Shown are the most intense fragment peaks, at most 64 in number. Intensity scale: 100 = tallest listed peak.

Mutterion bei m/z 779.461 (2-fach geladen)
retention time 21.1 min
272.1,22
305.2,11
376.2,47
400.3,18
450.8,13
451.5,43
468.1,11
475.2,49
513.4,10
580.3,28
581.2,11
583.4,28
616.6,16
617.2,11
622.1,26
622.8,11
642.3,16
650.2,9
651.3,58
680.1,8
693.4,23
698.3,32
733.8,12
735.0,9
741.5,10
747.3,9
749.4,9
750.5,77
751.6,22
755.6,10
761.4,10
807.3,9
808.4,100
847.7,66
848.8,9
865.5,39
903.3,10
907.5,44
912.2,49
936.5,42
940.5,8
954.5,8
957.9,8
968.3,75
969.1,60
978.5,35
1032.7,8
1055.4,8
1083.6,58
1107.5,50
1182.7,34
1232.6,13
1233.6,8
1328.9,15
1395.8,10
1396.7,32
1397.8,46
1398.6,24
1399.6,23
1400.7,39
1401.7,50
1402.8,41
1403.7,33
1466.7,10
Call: [+304.2054]-AVFADVAEK[+304.2054]
Confidence: 99%
Theoretical neutral mass: 1556.9024 Da
Bonds covered: 8 of 8
Species: Saccharomyces cerevisiae
Residues the ladder does not order: none
Assigned peaks:
- b1, 376.2
- y1, 451.5
- b2, 475.2
- y2, 580.3
- y2 iso1, 581.2
- y3, 651.3
- b4, 693.4
- y4, 750.5
- y4 iso1, 751.6
- b5, 808.4
- y5, 865.5
- b6, 907.5
- y6, 936.5
- b7, 978.5
- y7, 1083.6
- b8, 1107.5
- y8, 1182.7

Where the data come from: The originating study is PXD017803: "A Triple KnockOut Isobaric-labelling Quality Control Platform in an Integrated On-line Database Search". The sample comes from Saccharomyces cerevisiae. Digestion enzyme: trypsin. The technique used to fragment the peptides was CID. Expect fragment mass errors of up to 0.5 m/z.